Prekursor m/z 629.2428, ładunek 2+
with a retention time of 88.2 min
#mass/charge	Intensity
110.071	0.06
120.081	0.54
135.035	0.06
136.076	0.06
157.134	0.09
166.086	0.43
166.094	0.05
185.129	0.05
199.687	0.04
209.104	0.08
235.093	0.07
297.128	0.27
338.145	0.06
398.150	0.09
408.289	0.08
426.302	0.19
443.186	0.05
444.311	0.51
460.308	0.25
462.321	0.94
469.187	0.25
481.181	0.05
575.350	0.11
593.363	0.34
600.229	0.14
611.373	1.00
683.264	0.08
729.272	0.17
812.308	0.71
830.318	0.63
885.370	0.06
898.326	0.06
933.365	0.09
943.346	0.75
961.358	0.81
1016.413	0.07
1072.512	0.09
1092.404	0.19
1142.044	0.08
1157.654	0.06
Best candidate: MEHAMETMMF 0.99
Modified residues: none | Cleavages seen: 7 of 9 | Neutral mass: 1256.471 Da
Marked peaks: 110.07 (immonium H), 120.08 (immonium F), 166.09 (y1), 209.10 (int. HA), 297.13 (y2), 338.15 (int. EHA), 398.15 (b3), 469.19 (b4), 481.18 (b8(2+)), 600.23 (b5), 729.27 (b6), 812.31 (b7-H2O), 830.32 (b7), 933.37 (a8), 943.35 (b8-H2O), 961.36 (b8), 1092.40 (b9)

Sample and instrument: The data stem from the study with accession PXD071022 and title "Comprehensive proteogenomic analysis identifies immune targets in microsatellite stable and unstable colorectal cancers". In terms of species, the sample is from Homo sapiens. Conditions of this sample: material: primary tumor tissue (rectum); clinical group: rectum adenocarcinoma; extract: HLA class I peptides (W6/32 immunoprecipitation). The workflow contained no protease digestion step. The instrument in this experiment was Orbitrap Ascend.